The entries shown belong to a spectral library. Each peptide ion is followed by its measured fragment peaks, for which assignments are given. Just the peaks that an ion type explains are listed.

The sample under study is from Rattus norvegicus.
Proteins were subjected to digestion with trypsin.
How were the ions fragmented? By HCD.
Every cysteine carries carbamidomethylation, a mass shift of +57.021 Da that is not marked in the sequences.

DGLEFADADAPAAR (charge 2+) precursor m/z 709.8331
- 102.055|63 immonium E
- 120.081|159 immonium F
- 143.118|66 GL-CO internal
- 158.092|62 y1-NH3
- 169.098|30 AP internal
- 171.113|72 GL internal
- 173.055|91 b2
- 175.119|246 y1
- 191.118|79 FA-CO internal
- 215.139|65 LE-CO internal
- 219.113|85 FA internal
- 240.134|97 APA internal
- 243.133|125 LE internal
- 246.155|32 y2
- 249.123|93 EF-CO internal
- 258.145|185 a3
- 268.128|52 b3-H2O
- 277.117|89 EF internal
- 282.144|127 GLE-H2O internal
- 286.139|634 b3
- 300.155|85 GLE internal
- 387.186|84 a4
- 390.202|31 LEF internal
- 397.171|62 b4-H2O
- 414.246|382 y4
- 415.182|394 b4
- 463.180|30 EFAD internal
- 485.282|509 y5
- 562.246|101 b5
- 600.308|352 y6
- 605.291|68 a6
- 633.287|76 b6
- 671.346|371 y7
- 700.827|52 p-H2O++
- 786.373|846 y8
- 857.410|1000 y9
- 1004.477|793 y10
- 1115.512|31 y11-H2O
- 1133.515|325 y11
Match confidence: 99%

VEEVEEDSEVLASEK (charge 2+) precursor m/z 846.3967
- 102.055|75 immonium E
- 129.102|18 y1-H2O
- 147.113|60 y1
- 201.123|504 a2
- 211.107|63 b2-H2O
- 229.118|885 b2
- 231.097|20 EE-CO internal
- 241.083|20 EE-H2O internal
- 259.092|172 EE internal
- 276.155|56 y2
- 330.166|29 a3
- 340.150|110 b3-H2O
- 358.160|1000 b3
- 363.187|286 y3
- 374.118|17 EED internal
- 429.234|102 a4
- 434.224|241 y4
- 457.231|203 b4
- 473.185|15 VEED internal
- 487.200|86 EEVE internal
- 547.309|215 y5
- 558.277|17 a5
- 586.274|90 b5
- 609.276|18 y11-H2O++
- 646.375|103 y6
- 732.344|15 y13++
- 788.343|22 y14-NH3++
- 830.351|25 b7
- 837.395|28 p-H2O++
- 862.455|147 y8
- 977.480|306 y9
- 1028.407|20 b9-H2O
- 1046.411|19 b9
- 1088.501|30 y10-H2O
- 1106.522|427 y10
- 1217.540|88 y11-H2O
- 1235.563|694 y11
- 1334.632|255 y12
- 1463.674|169 y13
Match confidence: 99%

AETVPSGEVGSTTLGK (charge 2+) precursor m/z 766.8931
- 157.098|14 VG internal
- 173.092|19 a2
- 185.092|22 PS internal
- 201.086|145 b2
- 204.134|21 y2
- 284.123|444 b3-H2O
- 302.134|382 b3
- 371.153|19 PSGE internal
- 373.206|101 y8-NH3++
- 383.191|358 b4-H2O
- 401.200|68 b4
- 557.784|17 y12-H2O++
- 566.794|434 y12++
- 616.329|76 y13++
- 663.360|68 y7
- 757.886|21 p-H2O++
- 762.430|29 y8
- 948.501|17 y10
- 1035.522|70 y11
- 1132.581|1000 y12
- 1231.644|21 y13
Match confidence: 99%

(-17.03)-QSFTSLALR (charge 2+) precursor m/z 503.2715
- 120.081|954 immonium F
- 158.092|27 y1-NH3
- 171.076|90 a2
- 175.119|279 y1
- 221.129|150 FT-CO internal
- 231.114|24 FT-H2O internal
- 249.123|81 FT internal
- 271.178|25 y2-NH3
- 288.203|170 y2
- 318.145|41 a3
- 328.129|36 b3-H2O
- 342.214|21 y3-NH3
- 346.141|33 b3
- 359.240|543 y3
- 395.235|27 y7-H2O++
- 419.193|34 a4
- 429.178|105 b4-H2O
- 447.187|197 b4
- 472.325|514 y4
- 494.265|46 p-H2O++
- 516.208|130 b5-H2O
- 541.341|31 y5-H2O
- 559.357|1000 y5
- 629.290|39 b6-H2O
- 660.405|414 y6
Match confidence: 99%

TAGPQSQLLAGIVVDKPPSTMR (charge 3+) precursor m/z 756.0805
- 101.071|273 immonium Q
- 145.097|287 a2
- 155.082|112 b2-H2O
- 173.092|213 b2
- 175.120|101 y1
- 226.118|246 AGP internal
- 230.115|108 b3
- 283.140|183 GPQ internal
- 343.199|42 VDK internal
- 344.677|152 y6++
- 370.174|84 GPQS internal
- 408.725|146 y7++
- 455.226|80 b5
- 565.307|98 y10++
- 591.293|49 y5
- 650.359|198 y12++
- 653.288|171 b7-NH3
- 679.711|789 y19+++
- 685.880|203 y13++
- 688.346|719 y6
- 698.717|675 y20+++
- 699.051|1000 y20+++ M+1
- 722.403|125 y21+++
- 742.420|457 y14++
- 798.961|501 y15++
- 816.445|158 y7
- 854.483|96 y16-NH3++
- 862.992|298 y16++
- 863.491|346 y16++ M+1
- 906.505|800 y17++
- 931.462|146 y8
- 970.537|252 y18++
- 972.529|46 b20-NH3++
- 1019.063|133 y19++
- 1024.543|79 b11
- 1030.537|174 y9
- 1047.573|263 y20++
- 1048.072|437 y20++ M+1
- 1129.607|135 y10
Match confidence: 99%